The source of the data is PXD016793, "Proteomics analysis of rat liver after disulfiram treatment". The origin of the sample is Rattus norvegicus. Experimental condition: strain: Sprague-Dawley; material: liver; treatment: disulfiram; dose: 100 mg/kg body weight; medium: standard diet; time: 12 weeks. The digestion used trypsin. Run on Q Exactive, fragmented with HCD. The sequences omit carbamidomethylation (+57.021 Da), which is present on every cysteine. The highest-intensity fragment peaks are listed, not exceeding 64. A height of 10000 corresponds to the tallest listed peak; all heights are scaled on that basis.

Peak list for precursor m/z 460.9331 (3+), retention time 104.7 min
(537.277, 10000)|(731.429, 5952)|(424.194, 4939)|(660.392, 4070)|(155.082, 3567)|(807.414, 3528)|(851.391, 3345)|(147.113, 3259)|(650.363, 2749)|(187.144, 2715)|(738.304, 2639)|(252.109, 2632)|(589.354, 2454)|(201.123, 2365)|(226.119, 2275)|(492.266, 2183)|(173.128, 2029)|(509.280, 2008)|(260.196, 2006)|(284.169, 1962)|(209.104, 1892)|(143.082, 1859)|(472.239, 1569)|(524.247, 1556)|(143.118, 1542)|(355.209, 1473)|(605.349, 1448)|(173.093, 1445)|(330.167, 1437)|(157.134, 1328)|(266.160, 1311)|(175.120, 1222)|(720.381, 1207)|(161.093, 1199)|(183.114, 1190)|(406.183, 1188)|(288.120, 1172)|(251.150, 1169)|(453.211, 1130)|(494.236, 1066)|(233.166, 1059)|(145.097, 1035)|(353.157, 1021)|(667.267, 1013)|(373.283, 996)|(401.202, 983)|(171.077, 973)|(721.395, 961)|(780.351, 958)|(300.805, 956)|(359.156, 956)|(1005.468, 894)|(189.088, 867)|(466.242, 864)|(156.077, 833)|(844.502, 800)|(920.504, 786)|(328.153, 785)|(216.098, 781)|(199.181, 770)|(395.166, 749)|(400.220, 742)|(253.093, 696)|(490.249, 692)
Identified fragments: 147.113: y1, 187.144: y3^2, 252.109: b2, 260.196: y2, 288.120: internal ATD, 330.167: internal TDL, 353.157: b3, 359.156: internal AATD, 373.283: y3, 400.220: internal NTAL, 401.202: internal ATDL, 406.183: b4-H2O, 424.194: b4, 509.280: a5, 537.277: b5, 589.354: y5, 650.363: b6, 660.392: y6, 721.395: b7, 731.429: y7
Candidate sequences:
* HNTALLAATDLLK (confidence 99%)
Formula: C61H105N17O19
Calculated mass: 1379.7773 Da
Precursor mass error: +0.1 ppm
Bond coverage: 10 of 12
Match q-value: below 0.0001
Precursor neutral mass: 1379.777 Da